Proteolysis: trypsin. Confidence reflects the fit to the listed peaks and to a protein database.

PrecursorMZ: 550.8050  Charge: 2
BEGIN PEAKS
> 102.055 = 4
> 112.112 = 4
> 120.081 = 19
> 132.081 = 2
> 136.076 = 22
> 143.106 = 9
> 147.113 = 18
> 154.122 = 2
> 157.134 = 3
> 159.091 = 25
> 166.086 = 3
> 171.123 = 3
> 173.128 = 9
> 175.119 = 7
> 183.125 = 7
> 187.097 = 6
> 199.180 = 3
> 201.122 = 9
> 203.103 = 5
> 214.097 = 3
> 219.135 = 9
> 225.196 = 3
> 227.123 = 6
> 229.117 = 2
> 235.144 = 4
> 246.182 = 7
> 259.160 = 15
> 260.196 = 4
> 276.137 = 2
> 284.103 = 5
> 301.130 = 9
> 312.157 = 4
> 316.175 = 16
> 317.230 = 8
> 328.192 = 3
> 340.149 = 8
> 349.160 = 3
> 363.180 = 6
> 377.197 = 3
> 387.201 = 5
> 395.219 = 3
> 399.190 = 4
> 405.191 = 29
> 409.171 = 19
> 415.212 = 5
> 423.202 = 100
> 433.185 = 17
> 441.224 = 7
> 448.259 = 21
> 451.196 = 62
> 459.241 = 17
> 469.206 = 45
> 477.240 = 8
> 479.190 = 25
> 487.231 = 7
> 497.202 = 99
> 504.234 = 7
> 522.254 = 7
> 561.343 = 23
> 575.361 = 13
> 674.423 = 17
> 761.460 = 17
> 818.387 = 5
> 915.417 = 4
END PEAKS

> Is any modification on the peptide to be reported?
Yes, this peptide has cyclisation to pyroglutamate on the N-terminus.

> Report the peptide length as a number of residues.
10 amino acid residues.

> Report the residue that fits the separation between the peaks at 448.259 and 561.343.
The spacing comes out at 113.084. That corresponds to leucine or isoleucine (L/I), residue mass 113.084.

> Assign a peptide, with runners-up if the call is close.
[Gln->pyro-Glu]-QDLSLIMAVK, confident, 99%

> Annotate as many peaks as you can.
147.113  y1
246.182  y2
312.157  a3
340.149  b3
409.171  b4-H2O
448.259  y4
522.254  b5-H2O
561.343  y5
674.423  y6
761.460  y7

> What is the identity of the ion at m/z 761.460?
For m/z 761.460, the assignment is y7: the last 7 residues (SLIMAVK), charge 1+.